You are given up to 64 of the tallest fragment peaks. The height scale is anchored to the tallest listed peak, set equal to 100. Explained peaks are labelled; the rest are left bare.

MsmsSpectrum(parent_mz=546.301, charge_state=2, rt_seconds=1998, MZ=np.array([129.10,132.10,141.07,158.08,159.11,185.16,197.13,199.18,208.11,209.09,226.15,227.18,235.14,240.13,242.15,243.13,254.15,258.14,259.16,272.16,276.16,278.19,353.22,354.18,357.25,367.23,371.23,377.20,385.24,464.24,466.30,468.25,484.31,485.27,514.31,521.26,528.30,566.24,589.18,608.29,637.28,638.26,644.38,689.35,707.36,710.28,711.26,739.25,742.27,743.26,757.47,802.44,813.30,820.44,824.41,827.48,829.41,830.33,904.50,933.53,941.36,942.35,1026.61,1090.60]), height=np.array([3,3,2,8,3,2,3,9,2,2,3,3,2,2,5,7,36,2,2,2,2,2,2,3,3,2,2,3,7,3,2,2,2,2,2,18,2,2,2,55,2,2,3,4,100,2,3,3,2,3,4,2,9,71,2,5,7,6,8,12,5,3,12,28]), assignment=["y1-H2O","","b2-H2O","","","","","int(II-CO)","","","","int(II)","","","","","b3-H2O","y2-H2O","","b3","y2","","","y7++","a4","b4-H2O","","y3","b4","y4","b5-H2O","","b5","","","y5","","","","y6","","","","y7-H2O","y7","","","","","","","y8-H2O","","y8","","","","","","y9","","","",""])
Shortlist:
1) GTIIVSGSTEK, probability 99%
Modifications: none | Formula: C46H82N12O18 | Calculated monoisotopic mass: 1090.5870 Da | Intensity explained: 67% | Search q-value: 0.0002 | From protein: WD repeat-containing protein 48 (WDR48, Q8TAF3) | Position in protein: 180-190 | Protein's organism: Homo sapiens | Precursor neutral mass: 1090.587 Da | Stretches of unproven order: G1-T2, E10-K11

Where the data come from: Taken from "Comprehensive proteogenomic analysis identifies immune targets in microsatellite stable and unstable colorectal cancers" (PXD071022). The sample is from Homo sapiens. Recorded for this sample: material: primary tumor tissue (colon); clinical group: gastrointestinal stromal tumor; extract: HLA class I peptides (W6/32 immunoprecipitation). The spectra come from peptides that were not subjected to protease digestion. Spectra from Orbitrap Ascend.